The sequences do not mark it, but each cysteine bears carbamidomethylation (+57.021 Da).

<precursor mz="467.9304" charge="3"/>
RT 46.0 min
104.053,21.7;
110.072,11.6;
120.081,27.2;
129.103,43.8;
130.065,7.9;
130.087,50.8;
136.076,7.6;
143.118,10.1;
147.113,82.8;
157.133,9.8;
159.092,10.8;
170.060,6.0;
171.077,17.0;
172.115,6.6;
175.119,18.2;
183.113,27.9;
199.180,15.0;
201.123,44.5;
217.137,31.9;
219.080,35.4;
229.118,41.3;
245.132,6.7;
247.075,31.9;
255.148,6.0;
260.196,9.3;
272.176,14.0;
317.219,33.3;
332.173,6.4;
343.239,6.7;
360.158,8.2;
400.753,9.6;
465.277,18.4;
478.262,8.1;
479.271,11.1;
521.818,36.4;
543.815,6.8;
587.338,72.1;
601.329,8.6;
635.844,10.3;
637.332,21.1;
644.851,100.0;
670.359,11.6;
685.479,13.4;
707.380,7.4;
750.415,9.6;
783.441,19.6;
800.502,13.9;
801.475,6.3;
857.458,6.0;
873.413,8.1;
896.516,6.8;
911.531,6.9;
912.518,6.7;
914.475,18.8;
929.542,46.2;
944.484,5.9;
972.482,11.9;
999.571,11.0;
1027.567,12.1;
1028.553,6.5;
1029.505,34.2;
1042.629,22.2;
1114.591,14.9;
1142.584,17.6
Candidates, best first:
  IDMIEDRLVGIK: very strong, 99%
Monoisotopic mass: 1400.7697 Da
Precursor error: -0.3 ppm
Matched intensity: 67%
Backbone bonds with an ion: 10 of 11
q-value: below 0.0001
From protein: Argininosuccinate synthase (argG, Q0RFB2)
Organism: Frankia alni
Order not shown by the fragments: L8-V9
Ions assigned: 104.053 -> immonium M, 129.103 -> y1-H2O, 130.087 -> y1-NH3, 147.113 -> y1, 201.123 -> a2, 217.137 -> int(MI-CO), 219.080 -> int(DM-CO), 229.118 -> b2, 245.132 -> int(MI), 247.075 -> int(DM), 260.196 -> y2, 317.219 -> y3, 343.239 -> y6++, 360.158 -> b3, 400.753 -> y7++, 465.277 -> y8++, 521.818 -> y9++, 587.338 -> y10++, 635.844 -> y11-H2O++, 644.851 -> y11++, 685.479 -> y6, 800.502 -> y7, 873.413 -> b7, 911.531 -> y8-H2O, 912.518 -> y8-NH3, 929.542 -> y8, 1042.629 -> y9, 1114.591 -> a10, 1142.584 -> b10

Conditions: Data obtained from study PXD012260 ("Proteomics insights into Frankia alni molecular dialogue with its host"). The sample was taken from Frankia alni ACN14a. The sample: strain: ACN14a. The protein sample was treated with trypsin for digestion. Tandem mass spectra were obtained on Q Exactive.